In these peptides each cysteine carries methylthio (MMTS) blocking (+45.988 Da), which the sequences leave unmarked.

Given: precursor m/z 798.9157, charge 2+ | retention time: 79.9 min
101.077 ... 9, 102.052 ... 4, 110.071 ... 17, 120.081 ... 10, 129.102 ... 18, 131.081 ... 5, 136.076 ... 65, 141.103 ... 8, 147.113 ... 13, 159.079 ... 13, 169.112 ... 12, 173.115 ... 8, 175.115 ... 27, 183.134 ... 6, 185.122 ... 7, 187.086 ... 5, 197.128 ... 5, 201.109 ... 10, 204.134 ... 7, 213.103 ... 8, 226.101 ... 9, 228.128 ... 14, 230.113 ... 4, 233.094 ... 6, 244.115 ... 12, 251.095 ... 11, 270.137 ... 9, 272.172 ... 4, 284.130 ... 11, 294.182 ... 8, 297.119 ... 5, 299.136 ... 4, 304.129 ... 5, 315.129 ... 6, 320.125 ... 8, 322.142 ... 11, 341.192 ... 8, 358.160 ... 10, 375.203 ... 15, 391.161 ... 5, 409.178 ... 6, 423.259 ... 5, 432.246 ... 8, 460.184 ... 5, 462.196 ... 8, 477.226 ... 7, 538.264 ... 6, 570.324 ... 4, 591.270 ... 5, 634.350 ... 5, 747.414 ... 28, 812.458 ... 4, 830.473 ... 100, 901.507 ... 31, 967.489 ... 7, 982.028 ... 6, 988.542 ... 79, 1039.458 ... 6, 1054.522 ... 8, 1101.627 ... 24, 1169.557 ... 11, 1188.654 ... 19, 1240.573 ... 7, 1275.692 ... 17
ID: SAYSSLSAPVSSVSVR - very high, 99%
PTMs: none
Formula: C68H113N19O25
Intensity explained: 48%
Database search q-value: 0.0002
Taxon: Gallus gallus
Precursor neutral mass: 1595.817 Da
Residues the ladder does not order: S1-A2, P9-V10, S11-R16
Interpreted peaks: 634.35 (y6) | 830.47 (y8) | 901.51 (y9) | 988.54 (y10) | 1101.63 (y11) | 1188.65 (y12) | 1275.69 (y13) | 159.08 (b2) | 322.14 (b3) | 409.18 (b4) | 812.46 (y8-H2O) | 304.13 (b3-H2O) | 391.16 (b4-H2O) | 591.27 (b6-H2O) | 131.08 (a2) | 197.13 (internal PV) | 136.08 (imm. Y)

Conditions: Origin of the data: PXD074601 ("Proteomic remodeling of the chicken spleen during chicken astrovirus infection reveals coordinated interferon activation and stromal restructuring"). Species sampled: Gallus gallus. Digest: trypsin. MS/MS acquired on Q Exactive.